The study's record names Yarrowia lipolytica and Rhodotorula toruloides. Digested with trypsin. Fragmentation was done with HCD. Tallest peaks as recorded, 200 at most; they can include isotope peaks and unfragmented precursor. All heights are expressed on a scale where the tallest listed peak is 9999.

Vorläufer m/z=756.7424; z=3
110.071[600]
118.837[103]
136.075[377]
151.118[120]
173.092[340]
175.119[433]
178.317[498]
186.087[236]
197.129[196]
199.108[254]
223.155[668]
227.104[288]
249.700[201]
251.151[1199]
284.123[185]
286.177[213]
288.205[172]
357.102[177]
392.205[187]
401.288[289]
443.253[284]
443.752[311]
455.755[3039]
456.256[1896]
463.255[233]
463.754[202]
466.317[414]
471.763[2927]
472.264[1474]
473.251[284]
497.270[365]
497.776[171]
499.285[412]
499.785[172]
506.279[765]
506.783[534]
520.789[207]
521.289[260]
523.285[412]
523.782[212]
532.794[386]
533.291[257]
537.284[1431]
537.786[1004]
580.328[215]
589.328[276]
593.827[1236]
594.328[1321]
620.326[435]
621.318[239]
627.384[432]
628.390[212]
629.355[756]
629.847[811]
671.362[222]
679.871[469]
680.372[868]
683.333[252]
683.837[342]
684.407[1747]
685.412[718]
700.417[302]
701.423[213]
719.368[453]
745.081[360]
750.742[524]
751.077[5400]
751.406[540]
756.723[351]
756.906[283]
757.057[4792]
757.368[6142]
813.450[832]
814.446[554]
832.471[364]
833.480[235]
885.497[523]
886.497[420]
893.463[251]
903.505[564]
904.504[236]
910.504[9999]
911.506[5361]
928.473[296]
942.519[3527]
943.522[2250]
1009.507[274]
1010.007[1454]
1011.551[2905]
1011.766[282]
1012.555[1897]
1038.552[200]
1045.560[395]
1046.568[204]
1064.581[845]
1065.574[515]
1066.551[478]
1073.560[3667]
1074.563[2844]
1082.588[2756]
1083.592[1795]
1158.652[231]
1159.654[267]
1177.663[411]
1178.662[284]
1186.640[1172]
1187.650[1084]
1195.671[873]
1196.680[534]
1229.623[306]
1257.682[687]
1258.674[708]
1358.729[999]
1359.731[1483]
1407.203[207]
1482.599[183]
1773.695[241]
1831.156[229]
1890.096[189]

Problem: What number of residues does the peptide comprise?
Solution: Number of residues: 21.

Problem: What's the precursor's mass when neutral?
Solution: 2267.205 Da = 3 × (m/z − 1.00728).

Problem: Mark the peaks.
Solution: Y immonium = 136.08, internal-AT = 173.09, y1 = 175.12, internal-GQ = 186.09, internal-PV = 197.13, internal-TP = 199.11, internal-PE = 227.10, internal-PEG = 284.12, internal-LAT = 286.18, y2 = 288.21, y3 = 401.29, b8++ = 443.25, b8++ isotope = 443.75, y8++ = 455.76, y8++ isotope = 456.26, b9-NH3++ = 463.26, b9-NH3++ isotope = 463.75, b4 = 466.32, b9++ = 471.76, b9++ isotope = 472.26, y9-H2O++ = 497.27, y9-H2O++ isotope = 497.78, y9++ = 506.28, y9++ isotope = 506.78, y10-H2O++ = 532.79, y10-H2O++ isotope = 533.29, b10++ = 537.28, b10++ isotope = 537.79, b11++ = 593.83, b11++ isotope = 594.33, y5 = 627.38, y5 isotope = 628.39, b13-NH3++ = 671.36, b13++ = 679.87, y6 = 684.41, y6 isotope = 685.41, b6 = 700.42, b6 isotope = 701.42, parent-H2O+++ = 750.74, parent-NH3+++ = 751.08, parent-NH3+++ isotope = 751.41, y7 = 813.45, y7 isotope = 814.45, b8 = 885.50, b8 isotope = 886.50, y8 = 910.50, y8 isotope = 911.51, b9 = 942.52, b9 isotope = 943.52, y9 = 1011.55, y9 isotope = 1012.56, b20-H2O++ = 1038.55, a10 = 1045.56, a10 isotope = 1046.57, y10-H2O = 1064.58, b10 = 1073.56, b10 isotope = 1074.56, y10 = 1082.59, y10 isotope = 1083.59, a11 = 1158.65, a11 isotope = 1159.65, y11-H2O = 1177.66, y11-H2O isotope = 1178.66, b11 = 1186.64, b11 isotope = 1187.65, y11 = 1195.67, y11 isotope = 1196.68, b12 = 1257.68, b12 isotope = 1258.67, b13 = 1358.73, b13 isotope = 1359.73

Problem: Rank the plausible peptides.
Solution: RPVIYAGQGMLATPEGPELLR - 99%

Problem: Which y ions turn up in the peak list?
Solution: y1, y2, y3, y5, y6, y7, y8, y9, y10 and y11.